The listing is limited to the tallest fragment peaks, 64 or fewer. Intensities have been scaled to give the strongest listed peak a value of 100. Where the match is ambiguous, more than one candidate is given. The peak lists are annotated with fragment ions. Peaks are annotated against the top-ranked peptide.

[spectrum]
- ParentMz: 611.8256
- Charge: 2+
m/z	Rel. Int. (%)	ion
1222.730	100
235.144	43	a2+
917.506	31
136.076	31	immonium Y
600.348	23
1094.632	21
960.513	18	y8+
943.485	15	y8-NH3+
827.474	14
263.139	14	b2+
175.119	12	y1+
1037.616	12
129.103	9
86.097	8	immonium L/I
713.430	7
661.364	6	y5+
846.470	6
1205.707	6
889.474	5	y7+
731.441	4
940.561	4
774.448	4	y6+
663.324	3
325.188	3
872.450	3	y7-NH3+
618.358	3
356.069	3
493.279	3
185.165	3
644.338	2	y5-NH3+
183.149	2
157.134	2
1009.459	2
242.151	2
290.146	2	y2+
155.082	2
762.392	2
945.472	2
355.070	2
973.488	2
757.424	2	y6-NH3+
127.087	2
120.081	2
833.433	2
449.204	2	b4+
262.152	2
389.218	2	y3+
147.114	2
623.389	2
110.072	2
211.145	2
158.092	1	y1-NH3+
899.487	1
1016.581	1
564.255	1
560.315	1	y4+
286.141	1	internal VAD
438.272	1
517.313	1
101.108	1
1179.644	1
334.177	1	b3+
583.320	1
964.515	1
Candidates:
#1 YVADLTK(carb)VDR (90%)
Mods: carbamylation on K7 | Precursor error: +1.1 ppm | Explained intensity: 37% | Bond coverage: 8 of 9 | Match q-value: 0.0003 | Measured neutral mass: 1221.637 Da

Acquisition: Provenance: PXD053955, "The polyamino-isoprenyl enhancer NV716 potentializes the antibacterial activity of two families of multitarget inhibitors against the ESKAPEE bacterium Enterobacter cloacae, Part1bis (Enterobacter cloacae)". Sample from Enterobacter cloacae. Experimental condition: strain: ATCC 23355; material: cell lysate; extract: streptavidin enrichment of click-labelled proteins. Digestion enzyme: trypsin. Instrument: Q Exactive Plus. The software merged each recognised isotope cluster into one peak at charge 1.